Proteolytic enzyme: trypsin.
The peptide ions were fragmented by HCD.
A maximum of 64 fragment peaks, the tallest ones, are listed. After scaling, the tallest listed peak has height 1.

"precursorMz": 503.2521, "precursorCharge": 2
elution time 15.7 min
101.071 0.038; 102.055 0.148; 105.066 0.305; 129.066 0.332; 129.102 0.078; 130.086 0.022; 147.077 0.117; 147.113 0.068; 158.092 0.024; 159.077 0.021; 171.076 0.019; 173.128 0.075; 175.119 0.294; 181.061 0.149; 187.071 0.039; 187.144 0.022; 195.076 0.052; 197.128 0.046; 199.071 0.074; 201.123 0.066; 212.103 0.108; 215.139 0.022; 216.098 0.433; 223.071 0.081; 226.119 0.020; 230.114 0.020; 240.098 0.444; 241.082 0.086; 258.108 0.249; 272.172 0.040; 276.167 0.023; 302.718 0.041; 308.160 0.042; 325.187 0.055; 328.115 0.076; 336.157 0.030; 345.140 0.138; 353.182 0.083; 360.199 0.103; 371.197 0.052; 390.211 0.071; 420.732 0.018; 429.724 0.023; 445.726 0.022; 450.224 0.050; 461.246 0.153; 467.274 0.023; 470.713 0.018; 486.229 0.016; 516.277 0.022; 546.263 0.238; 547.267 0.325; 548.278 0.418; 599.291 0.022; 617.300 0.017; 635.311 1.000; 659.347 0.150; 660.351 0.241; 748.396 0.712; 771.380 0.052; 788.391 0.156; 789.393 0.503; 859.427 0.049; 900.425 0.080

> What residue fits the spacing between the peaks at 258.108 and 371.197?
Measured gap 113.089 versus residue mass 113.084: a match to leucine or isoleucine (L/I).

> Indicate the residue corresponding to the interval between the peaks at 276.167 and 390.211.
Gap: 114.044 | Match: asparagine (N) | Residue mass: 114.043

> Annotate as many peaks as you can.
{"175.119": "y1 +R", "276.167": "y2 +T", "390.211": "y3 +N", "461.246": "y4 +A", "548.278": "y5 +S", "635.311": "y6 +S", "748.396": "y7 +L", "258.108": "b2 +EQ", "371.197": "b3 +L", "158.092": "y1-NH3", "617.300": "y6-H2O", "859.427": "y8-NH3", "429.724": "y8-H2O++", "240.098": "b2-H2O", "241.082": "b2-NH3", "353.182": "b3-H2O", "102.055": "a1", "230.114": "a2", "159.077": "int SA", "173.128": "int LS-CO", "201.123": "int LS", "216.098": "int NT", "101.071": "imm Q"}

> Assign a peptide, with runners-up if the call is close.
{"EQLSSANTR": 0.99}

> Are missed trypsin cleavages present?
Count: 0.

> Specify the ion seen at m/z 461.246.
The ion y4 accounts for m/z 461.246: the last 4 residues (ANTR), charge 1+.

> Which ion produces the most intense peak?
The annotation at m/z 635.311 is y6, which stands for the last 6 residues (SSANTR), charge 1+.